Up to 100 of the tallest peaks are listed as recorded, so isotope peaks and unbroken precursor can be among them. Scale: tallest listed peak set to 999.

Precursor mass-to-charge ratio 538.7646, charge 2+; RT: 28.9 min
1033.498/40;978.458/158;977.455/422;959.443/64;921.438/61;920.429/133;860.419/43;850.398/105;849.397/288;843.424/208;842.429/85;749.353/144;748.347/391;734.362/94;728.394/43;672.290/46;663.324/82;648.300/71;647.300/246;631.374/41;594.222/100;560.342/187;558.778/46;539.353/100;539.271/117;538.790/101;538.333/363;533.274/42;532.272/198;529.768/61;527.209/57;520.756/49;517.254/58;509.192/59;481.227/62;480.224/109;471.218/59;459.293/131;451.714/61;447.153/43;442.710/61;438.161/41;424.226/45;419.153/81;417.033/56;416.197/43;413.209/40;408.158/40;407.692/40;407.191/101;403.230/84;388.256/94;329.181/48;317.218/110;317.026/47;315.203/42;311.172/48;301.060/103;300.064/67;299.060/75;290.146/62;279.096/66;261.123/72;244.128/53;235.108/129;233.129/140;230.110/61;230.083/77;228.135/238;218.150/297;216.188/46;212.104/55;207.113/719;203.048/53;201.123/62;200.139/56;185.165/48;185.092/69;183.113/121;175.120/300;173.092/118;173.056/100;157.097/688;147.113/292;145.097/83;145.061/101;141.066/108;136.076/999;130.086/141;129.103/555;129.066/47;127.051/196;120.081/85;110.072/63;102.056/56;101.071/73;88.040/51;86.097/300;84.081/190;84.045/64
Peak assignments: y1 (175.12), y2 (290.15), y3 (403.23), y4 (532.27), y5 (647.30), y6 (748.35), y7 (849.40), y8 (920.43), y9 (977.46), b2 (157.10), b3 (228.14), b4 (329.18), y7-H2O²⁺ (416.20), y8-H2O²⁺ (451.71), y9-H2O (959.44), y9-H2O²⁺ (480.22), b4-H2O (311.17), a2 (129.10), a3 (200.14), Imm-E-H2O (84.05), Imm-L/I (86.10), Imm-D (88.04), Imm-E (102.06), y4+i (533.27), y5+i (648.30), y6+i (749.35), y7+i (850.40), y8+i (921.44), y9+i (978.46)
Potential peptides:
1) VGATTDEIDR (99%)
Molecular formula: C43H73N13O19
Calculated monoisotopic mass: 1075.5146 Da
Error: +0.1 ppm
Bonds covered: 9 of 9
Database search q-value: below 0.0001
Measured neutral mass: 1075.515 Da

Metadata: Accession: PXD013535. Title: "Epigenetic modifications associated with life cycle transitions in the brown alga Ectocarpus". Organism of origin: Ectocarpus siliculosus. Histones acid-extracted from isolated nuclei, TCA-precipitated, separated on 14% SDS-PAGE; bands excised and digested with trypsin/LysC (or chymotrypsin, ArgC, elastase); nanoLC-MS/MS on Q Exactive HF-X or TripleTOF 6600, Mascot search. Recorded for this sample: strain: Ec32; material: histones from isolated nuclei; extract: acid-extracted histones, SDS-PAGE gel band, protease digest. Digestion: trypsin. How were the spectra acquired? On Q Exactive HF-X, using HCD.